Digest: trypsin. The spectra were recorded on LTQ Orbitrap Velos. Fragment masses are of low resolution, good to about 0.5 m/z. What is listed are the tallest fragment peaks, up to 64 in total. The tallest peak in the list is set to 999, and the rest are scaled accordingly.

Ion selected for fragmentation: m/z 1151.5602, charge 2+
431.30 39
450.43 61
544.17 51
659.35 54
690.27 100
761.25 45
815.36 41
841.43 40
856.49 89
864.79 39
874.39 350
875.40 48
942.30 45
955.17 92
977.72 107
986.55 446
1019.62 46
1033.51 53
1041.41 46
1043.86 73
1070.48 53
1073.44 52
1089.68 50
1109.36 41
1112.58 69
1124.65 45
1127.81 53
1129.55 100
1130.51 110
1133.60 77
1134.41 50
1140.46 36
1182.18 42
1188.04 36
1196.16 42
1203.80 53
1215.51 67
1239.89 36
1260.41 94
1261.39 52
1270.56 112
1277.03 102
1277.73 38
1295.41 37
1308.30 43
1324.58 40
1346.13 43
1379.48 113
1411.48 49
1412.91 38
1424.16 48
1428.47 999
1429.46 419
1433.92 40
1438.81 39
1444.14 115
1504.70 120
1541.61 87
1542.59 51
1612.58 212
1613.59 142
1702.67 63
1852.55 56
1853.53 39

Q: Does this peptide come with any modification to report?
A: The answer is no.

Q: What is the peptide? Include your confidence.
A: SKDPFDALPAGTFNFEDFKR 99%

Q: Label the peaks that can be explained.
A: 1428.47 y12; 986.55 y17++; 1429.46 y12 isotope; 874.39 b8; 1612.58 y14; 1613.59 y14 isotope; 977.72 y17-H2O++ or y17-NH3++; 690.27 b6; 1260.41 y10; 955.17 y7; 856.49 b8-H2O; 1541.61 y13; 1043.86 y18++; 1852.55 b17; 1261.39 y10 isotope; 1542.59 y13 isotope; 1411.48 y12-NH3; 875.40 b8 isotope; 761.25 b7; 841.43 y6; 1853.53 b17 isotope

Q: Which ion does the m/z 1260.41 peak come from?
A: The peak at m/z 1260.41 is y10: the last 10 residues (GTFNFEDFKR), charge 1+.

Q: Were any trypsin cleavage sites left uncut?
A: Yes; the enzyme missed 2, after K2 and K19.

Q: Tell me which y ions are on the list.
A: y6, y7, y10, y12, y13, y14, y17 and y18.